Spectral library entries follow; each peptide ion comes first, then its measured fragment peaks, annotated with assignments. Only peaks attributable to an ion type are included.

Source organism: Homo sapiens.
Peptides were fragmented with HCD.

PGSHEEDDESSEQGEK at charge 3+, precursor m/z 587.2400
110.0725 : 10 imm. H
129.1035 : 9 y1-H2O
130.0871 : 7 y1-NH3
147.1137 : 11 y1
199.0728 : 6 internal-ES-H2O
217.0836 : 12 internal-ES
245.0783 : 8 internal-ED
254.6129 : 12 b5++
258.1466 : 5 y2-H2O
315.1325 : 5 internal-EQG
319.1349 : 29 b6++
333.1795 : 28 y3
351.1803 : 10 a4
376.6484 : 34 b7++
379.1747 : 15 b4
382.6777 : 6 y7++
411.1620 : 7 internal-GSHE
425.1590 : 13 b8-H2O++
434.1629 : 100 b8++
443.2281 : 7 y4-H2O
444.2125 : 14 y4-NH3
461.2390 : 21 y4
489.6789 : 8 b9-H2O++
498.6843 : 39 b9++
508.2193 : 15 b5
533.1924 : 11 b10-H2O++
542.2001 : 14 b10++
572.2733 : 9 y5-H2O
581.2324 : 23 precursor-H2O+++
590.2821 : 23 y5
637.2630 : 9 b6
677.3149 : 63 y6
734.2736 : 5 b7-H2O
746.3372 : 7 y7-H2O
752.2870 : 15 b7
764.3481 : 84 y7
822.8257 : 6 y15-H2O++
831.8309 : 6 y15++
832.3314 : 10 y15++ isotope
849.3050 : 9 b8-H2O
867.3188 : 40 b8
875.3764 : 13 y8-H2O
893.3929 : 18 y8
978.3456 : 6 b9-H2O
996.3585 : 21 b9
1008.4151 : 11 y9
1065.3824 : 5 b10-H2O
1123.4480 : 10 y10
Reliability: secure